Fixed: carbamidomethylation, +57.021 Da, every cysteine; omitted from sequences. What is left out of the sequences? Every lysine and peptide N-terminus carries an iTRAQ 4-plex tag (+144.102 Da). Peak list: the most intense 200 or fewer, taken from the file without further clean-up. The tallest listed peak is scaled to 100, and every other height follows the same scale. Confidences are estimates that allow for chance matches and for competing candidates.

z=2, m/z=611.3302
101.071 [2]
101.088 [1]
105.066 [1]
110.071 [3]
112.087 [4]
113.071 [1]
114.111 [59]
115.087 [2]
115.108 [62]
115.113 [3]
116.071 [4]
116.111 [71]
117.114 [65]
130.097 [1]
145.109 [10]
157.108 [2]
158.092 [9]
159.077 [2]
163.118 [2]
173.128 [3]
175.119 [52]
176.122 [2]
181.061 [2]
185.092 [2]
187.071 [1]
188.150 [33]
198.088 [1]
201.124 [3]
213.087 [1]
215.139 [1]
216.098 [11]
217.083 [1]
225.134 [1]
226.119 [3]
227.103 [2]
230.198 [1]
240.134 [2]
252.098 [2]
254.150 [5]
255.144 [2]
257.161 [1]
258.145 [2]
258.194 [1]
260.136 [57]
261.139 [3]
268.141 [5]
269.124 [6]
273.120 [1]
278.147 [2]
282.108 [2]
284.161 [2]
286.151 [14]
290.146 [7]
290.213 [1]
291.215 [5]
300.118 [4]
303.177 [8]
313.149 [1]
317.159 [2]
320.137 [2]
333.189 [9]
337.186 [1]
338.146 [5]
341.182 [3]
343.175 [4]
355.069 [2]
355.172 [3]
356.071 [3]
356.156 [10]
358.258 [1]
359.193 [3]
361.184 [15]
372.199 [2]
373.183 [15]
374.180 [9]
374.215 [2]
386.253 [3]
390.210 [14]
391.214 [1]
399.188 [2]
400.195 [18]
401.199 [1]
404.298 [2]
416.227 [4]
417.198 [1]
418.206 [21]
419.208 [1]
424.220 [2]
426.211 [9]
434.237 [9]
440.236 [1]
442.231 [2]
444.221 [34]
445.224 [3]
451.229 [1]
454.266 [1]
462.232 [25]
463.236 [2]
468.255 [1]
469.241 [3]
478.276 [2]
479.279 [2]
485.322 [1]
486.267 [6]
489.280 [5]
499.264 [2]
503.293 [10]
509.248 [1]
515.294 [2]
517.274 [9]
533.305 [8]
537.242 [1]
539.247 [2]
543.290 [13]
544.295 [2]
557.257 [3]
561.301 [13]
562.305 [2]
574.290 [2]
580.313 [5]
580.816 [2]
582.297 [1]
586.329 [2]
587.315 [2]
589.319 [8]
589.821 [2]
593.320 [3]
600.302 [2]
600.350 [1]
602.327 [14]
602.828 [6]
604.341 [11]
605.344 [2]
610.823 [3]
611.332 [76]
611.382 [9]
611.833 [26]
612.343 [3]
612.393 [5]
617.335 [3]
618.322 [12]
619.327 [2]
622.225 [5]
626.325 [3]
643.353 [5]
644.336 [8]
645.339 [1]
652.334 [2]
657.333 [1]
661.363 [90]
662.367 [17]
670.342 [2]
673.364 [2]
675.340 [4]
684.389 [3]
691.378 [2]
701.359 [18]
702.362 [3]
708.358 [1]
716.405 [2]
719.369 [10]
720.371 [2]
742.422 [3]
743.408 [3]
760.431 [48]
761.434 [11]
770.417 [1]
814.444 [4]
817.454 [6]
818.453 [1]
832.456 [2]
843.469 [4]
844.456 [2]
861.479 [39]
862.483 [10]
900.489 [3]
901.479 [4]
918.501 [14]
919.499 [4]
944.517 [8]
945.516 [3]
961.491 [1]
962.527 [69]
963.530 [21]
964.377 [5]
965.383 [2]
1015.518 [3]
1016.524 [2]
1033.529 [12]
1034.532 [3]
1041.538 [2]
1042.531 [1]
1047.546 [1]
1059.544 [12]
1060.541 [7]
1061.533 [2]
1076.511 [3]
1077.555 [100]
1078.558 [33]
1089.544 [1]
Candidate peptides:
#1 DTTVGTLSQR, 99%
Formula: C47[13C]3H88N15[15N]O19; Calculated mass: 1220.6483 Da; Error: -2.0 ppm; Matched intensity: 68%; Cleavages seen: 9 of 9; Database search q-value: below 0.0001; Species: Mus musculus; Neutral mass: 1220.646 Da; Order not fixed by the main ion series: none
Peak assignments: 101.071 (Imm-Q), 112.087 (Imm-R-NH3), 114.111 (reporter ion), 115.108 (reporter ion), 115.113 (reporter ion), 116.111 (reporter ion), 117.114 (reporter ion), 145.109 (intact tag), 157.108 (y1-H2O), 158.092 (y1-NH3), 159.077 (internal GT), 173.128 (internal TV-CO), 175.119 (y1), 176.122 (y1 iso1), 198.088 (internal SQ-H2O), 201.124 (internal TV), 215.139 (internal TL), 216.098 (internal SQ), 240.134 (internal TVG-H2O), 258.145 (internal TVG), 260.136 (b1), 261.139 (b1 iso1), 286.151 (y2-NH3), 303.177 (y2), 333.189 (a2), 343.175 (b2-H2O), 359.193 (internal TTVG), 361.184 (b2), 372.199 (y3-H2O), 373.183 (y3-NH3), 390.210 (y3), 391.214 (y3 iso1), 434.237 (a3), 444.221 (b3-H2O), 445.224 (b3-H2O iso1), 462.232 (b3), 463.236 (b3 iso1), 486.267 (y4-NH3), 503.293 (y4), 533.305 (a4), 543.290 (b4-H2O), 544.295 (b4-H2O iso1), 561.301 (b4), 562.305 (b4 iso1), 586.329 (y5-H2O), 587.315 (y5-NH3), 602.327 (parent-H2O++), 602.828 (parent-H2O++ iso1), 604.341 (y5), 605.344 (y5 iso1), 611.332 (parent++), 611.833 (parent++ iso1), 618.322 (b5), 619.327 (b5 iso1), 643.353 (y6-H2O), 644.336 (y6-NH3), 645.339 (y6-NH3 iso1), 661.363 (y6), 662.367 (y6 iso1), 691.378 (a6), 701.359 (b6-H2O), 702.362 (b6-H2O iso1), 719.369 (b6), 720.371 (b6 iso1), 742.422 (y7-H2O), 743.408 (y7-NH3), 760.431 (y7), 761.434 (y7 iso1), 814.444 (b7-H2O), 832.456 (b7), 843.469 (y8-H2O), 844.456 (y8-NH3), 861.479 (y8), 862.483 (y8 iso1), 901.479 (b8-H2O), 944.517 (y9-H2O), 945.516 (y9-H2O iso1), 962.527 (y9), 963.530 (y9 iso1), 1047.546 (b9)

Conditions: Species: Mus musculus. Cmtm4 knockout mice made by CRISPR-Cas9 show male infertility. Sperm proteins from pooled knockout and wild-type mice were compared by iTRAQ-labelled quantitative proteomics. Sample details: material: sperm; itraq mix: Cmtm4 knockout and wild type. The protease here was trypsin. Mass spectrometer used: Q Exactive.